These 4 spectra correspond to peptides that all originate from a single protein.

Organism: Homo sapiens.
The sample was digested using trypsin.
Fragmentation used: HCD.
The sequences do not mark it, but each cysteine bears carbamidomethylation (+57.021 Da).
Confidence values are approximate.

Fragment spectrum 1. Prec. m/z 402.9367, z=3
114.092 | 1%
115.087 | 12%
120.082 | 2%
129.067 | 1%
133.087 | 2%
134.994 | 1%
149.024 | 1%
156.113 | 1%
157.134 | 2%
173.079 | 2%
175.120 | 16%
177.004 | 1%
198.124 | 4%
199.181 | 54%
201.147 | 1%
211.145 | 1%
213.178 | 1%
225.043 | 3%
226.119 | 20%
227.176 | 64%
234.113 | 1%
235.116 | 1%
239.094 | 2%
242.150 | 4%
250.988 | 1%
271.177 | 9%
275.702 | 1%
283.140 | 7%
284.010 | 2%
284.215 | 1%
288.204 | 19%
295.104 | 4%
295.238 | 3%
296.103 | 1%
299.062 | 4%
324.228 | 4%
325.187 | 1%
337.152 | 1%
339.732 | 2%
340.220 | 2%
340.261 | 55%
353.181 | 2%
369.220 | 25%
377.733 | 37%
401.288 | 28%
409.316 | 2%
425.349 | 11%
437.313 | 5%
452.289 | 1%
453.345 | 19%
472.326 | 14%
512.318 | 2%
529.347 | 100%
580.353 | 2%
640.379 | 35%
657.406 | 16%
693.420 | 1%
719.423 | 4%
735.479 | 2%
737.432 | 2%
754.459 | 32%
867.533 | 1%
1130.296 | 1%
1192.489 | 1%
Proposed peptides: {"LLLIPQGAILR": "secure"}
Matched peaks:
529.347 → y5
227.176 → b2
340.261 → b3
199.181 → a2
377.733 → y7++
640.379 → y6-NH3
754.459 → y7
401.288 → y3
369.220 → y7-NH3++
226.119 → int(PQ)
288.204 → y2
453.345 → b4
657.406 → y6
175.120 → y1
472.326 → y4
425.349 → a4
271.177 → y2-NH3
283.140 → int(PQG)
437.313 → int(LLIP)
198.124 → int(PQ-CO)
324.228 → int(LIP)
242.150 → int(GAI)
735.479 → b7
512.318 → y5-NH3
737.432 → y7-NH3
211.145 → int(IP)
129.067 → int(GA)
201.147 → y3++
452.289 → int(LIPQ)

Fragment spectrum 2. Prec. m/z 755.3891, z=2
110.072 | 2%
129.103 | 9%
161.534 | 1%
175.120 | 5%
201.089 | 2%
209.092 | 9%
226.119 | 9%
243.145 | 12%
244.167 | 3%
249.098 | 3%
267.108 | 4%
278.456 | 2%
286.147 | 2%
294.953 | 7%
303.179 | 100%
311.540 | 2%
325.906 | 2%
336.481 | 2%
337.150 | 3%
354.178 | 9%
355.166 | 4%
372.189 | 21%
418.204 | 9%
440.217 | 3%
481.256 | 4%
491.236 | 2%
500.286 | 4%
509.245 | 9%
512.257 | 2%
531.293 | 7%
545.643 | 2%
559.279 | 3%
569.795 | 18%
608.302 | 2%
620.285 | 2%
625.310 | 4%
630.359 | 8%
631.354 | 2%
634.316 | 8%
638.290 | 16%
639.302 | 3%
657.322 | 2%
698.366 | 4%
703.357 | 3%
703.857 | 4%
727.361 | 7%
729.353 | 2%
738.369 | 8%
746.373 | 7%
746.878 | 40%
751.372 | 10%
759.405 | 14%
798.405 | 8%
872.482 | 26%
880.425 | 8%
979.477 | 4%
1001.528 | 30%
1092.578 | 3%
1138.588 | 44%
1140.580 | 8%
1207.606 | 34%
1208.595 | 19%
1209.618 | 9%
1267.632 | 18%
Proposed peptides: {"NKEHEIEVIDQR": "secure"}
Matched peaks:
303.179 → y2
1138.588 → y9
746.878 → prec-NH3++
1207.606 → b10
1001.528 → y8
872.482 → y7
372.189 → b3
1267.632 → y10
569.795 → y9++
638.290 → b5
759.405 → y6
243.145 → b2
751.372 → b6
354.178 → b3-H2O
509.245 → b4
418.204 → y3
226.119 → b2-NH3
634.316 → y10++
880.425 → b7
630.359 → y5
531.293 → y4
746.373 → prec-H2O++
175.120 → y1
979.477 → b8
481.256 → a4
698.366 → y11++
267.108 → int(EH)
625.310 → y10-H2O++
355.166 → b3-NH3
249.098 → int(EH-H2O)
1092.578 → b9
620.285 → b5-H2O
491.236 → b4-H2O
286.147 → y2-NH3
110.072 → imm. H

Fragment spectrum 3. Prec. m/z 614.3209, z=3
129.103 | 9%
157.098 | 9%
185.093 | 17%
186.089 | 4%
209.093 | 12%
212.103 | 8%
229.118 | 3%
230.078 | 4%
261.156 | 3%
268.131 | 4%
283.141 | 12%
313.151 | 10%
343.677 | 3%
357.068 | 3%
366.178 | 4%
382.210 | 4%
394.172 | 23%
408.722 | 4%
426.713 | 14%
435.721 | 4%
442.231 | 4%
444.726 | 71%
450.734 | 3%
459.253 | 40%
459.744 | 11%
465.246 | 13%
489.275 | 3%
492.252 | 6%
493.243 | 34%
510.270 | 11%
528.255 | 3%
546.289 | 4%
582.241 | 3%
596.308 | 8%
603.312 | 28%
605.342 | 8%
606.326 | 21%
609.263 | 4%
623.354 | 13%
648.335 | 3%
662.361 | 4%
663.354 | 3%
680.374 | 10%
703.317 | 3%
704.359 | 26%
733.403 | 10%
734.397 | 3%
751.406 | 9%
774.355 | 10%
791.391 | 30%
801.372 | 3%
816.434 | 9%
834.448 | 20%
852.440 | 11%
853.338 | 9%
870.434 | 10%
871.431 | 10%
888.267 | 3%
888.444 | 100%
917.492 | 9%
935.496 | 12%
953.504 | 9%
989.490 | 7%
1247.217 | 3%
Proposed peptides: {"QPGQVIGATTPSTGSPTNK": "secure"}
Matched peaks:
888.444 → y9
444.726 → y9++
459.253 → y4
493.243 → b5-NH3
791.391 → y8
603.312 → y6
704.359 → y7
394.172 → b4-NH3
606.326 → b6-NH3
834.448 → b9-H2O
185.093 → int(PS)
623.354 → b6
209.093 → b2-NH3
935.496 → b10-H2O
283.141 → b3
510.270 → b5
313.151 → int(PTN)
680.374 → b7
733.403 → b8-H2O
871.431 → y9-H2O isotope
870.434 → y9-H2O
157.098 → int(PS-CO)
751.406 → b8
129.103 → y1-H2O
953.504 → b10
605.342 → b6-H2O
989.490 → y10
492.252 → b5-H2O
662.361 → b7-H2O
382.210 → int(PGQV)
435.721 → y9-H2O++
442.231 → y4-NH3
186.089 → int(GQ)
546.289 → y5
261.156 → y2
343.677 → y7-H2O++
663.354 → b7-NH3

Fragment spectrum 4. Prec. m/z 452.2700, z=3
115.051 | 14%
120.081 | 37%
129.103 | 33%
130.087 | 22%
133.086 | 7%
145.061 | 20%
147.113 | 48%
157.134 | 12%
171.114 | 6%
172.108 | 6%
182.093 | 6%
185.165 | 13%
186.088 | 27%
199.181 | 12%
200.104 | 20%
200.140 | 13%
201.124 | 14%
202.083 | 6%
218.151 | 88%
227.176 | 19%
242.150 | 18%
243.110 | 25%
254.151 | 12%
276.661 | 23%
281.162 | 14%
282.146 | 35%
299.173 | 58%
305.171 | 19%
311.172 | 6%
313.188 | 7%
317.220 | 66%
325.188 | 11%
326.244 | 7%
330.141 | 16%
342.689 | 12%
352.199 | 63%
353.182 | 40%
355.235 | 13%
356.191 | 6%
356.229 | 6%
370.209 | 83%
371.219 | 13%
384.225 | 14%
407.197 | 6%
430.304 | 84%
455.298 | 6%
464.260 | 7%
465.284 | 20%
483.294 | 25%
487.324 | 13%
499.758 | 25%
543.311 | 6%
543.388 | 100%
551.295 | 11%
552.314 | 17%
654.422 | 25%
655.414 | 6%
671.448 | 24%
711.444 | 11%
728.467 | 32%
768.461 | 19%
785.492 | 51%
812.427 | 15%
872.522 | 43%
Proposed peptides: {"QAVAISGGQILVAK": "probable"}
Matched peaks:
543.388 → y5
218.151 → y2
430.304 → y4
370.209 → b4
317.220 → y3
352.199 → b4-H2O
299.173 → b3
785.492 → y8
147.113 → y1
872.522 → y9
353.182 → b4-NH3
282.146 → b3-NH3
129.103 → y1-H2O
728.467 → y7
186.088 → int(GQ)
243.110 → int(GGQ)
654.422 → y6-NH3
483.294 → b5
671.448 → y6
130.087 → y1-NH3
465.284 → b5-H2O
145.061 → int(SG)
200.104 → b2
227.176 → int(IL)
768.461 → y8-NH3
242.150 → int(QI)
552.314 → b6-H2O
330.141 → int(SGGQ)
812.427 → b9
281.162 → b3-H2O
115.051 → int(GG)
201.124 → y2-NH3
355.235 → int(QIL)
200.140 → y2-H2O
199.181 → int(IL-CO)
711.444 → y7-NH3
326.244 → int(ILV)
182.093 → b2-H2O
172.108 → a2
171.114 → int(AV)
455.298 → a5
202.083 → int(SGG)

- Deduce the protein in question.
  YEATS domain-containing protein 2 (YEATS2, Q9ULM3).

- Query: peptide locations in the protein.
  NKEHEIEVIDQR (56-67), QPGQVIGATTPSTGSPTNK (505-523), QAVAISGGQILVAK (665-678), LLLIPQGAILR (774-784).

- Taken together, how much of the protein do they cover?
  Covered: 56 of 1422 residues = 4%.